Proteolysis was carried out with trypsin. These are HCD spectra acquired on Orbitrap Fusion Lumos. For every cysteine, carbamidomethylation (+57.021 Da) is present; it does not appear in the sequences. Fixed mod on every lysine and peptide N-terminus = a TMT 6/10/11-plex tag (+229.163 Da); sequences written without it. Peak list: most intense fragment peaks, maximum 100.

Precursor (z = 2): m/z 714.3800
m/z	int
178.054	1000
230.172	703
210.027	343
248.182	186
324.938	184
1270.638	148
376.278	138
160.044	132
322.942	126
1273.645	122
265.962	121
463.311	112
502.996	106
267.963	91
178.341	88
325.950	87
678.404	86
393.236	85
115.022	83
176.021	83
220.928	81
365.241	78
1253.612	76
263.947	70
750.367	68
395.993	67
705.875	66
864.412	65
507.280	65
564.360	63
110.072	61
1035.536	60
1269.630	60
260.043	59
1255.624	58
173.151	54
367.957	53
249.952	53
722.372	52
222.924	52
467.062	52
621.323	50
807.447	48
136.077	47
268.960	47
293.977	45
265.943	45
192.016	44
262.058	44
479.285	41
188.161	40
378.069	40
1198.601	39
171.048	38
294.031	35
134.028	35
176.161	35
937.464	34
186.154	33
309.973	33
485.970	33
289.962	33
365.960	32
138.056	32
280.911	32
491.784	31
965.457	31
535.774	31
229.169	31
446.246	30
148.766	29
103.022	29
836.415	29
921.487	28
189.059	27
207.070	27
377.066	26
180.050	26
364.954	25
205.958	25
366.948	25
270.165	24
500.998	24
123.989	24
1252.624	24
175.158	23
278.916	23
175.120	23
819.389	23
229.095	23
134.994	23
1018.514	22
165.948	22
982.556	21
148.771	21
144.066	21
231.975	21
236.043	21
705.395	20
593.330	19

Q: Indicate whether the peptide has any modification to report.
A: No, nothing to report.

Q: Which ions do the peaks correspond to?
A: y1 +K at 376.278 | y2 +S at 463.311 | y3 +T at 564.360 | y4 +N at 678.404 | y5 +E at 807.447 | y6 +N at 921.487 | y7 +N at 1035.536 | b1 +Y at 393.236 | b2 +N at 507.280 | b3 +N at 621.323 | b4 +E at 750.367 | b5 +N at 864.412 | b6 +T at 965.457 | y7-NH3 at 1018.514 | a1 at 365.241 | a2 at 479.285 | a3 at 593.330 | a4 at 722.372 | a5 at 836.415 | a6 at 937.464 | parent-NH3^2+ at 705.875 | immonium Y at 136.077 | cleaved tag at 230.172

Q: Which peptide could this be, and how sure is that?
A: YNNENTSK
Confidence in the match: confident, 99%
Could also be: none in contention

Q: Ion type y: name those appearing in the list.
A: y1, y2, y3, y4, y5, y6 and y7.